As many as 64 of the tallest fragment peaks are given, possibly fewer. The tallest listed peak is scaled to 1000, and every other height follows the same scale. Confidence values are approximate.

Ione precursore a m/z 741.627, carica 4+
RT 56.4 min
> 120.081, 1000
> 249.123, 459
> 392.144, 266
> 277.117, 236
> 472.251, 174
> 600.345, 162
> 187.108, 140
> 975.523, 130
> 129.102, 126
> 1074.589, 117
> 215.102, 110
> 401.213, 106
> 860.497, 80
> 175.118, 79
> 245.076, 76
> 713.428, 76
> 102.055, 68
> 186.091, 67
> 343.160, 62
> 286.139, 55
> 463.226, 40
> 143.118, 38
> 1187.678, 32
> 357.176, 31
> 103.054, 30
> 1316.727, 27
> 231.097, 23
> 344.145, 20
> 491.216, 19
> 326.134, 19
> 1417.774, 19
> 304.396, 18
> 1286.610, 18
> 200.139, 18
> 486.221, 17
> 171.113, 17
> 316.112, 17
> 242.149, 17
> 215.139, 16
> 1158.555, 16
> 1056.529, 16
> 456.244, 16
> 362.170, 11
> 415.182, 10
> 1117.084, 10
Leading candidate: FEDVAGIDEAKEELTEIVDFLKAPER, probability 99%
Mods: none
Chemical formula: C132H207N31O46
Monoisotopic mass: 2962.4811 Da
Matched intensity: 91%
Neutral mass: 2962.479 Da
Fragment annotation: 175.12 is y1, 401.21 is y3, 472.25 is y4, 600.35 is y5, 713.43 is y6, 860.50 is y7, 975.52 is y8, 1074.59 is y9, 1187.68 is y10, 1316.73 is y11, 1417.77 is y12, 277.12 is b2, 392.14 is b3, 491.22 is b4, 249.12 is a2, 143.12 is int VA-CO, 171.11 is int VA, 187.11 is int DV-CO, 200.14 is int AK, 215.10 is int DV, 215.14 is int LT, 231.10 is int TE, 242.15 is int AGI, 245.08 is int ED, 286.14 is int DVA, 316.11 is int DEA, 326.13 is int EDV-H2O, 343.16 is int DVAG, 344.15 is int EDV, 357.18 is int AGID, 362.17 is int VDF, 415.18 is int EDVA, 102.06 is imm E, 120.08 is imm F

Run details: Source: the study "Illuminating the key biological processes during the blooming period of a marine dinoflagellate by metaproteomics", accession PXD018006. The sample analysed here came from Prorocentrum donghaiense. Conditions of this sample: material: cells (field phytoplankton); setting: coastal sea, dinoflagellate bloom area; extract: tryptic peptides, high-pH reversed-phase fraction. Digestion: trypsin. Fragmentation was carried out by HCD, with Q Exactive HF as the instrument.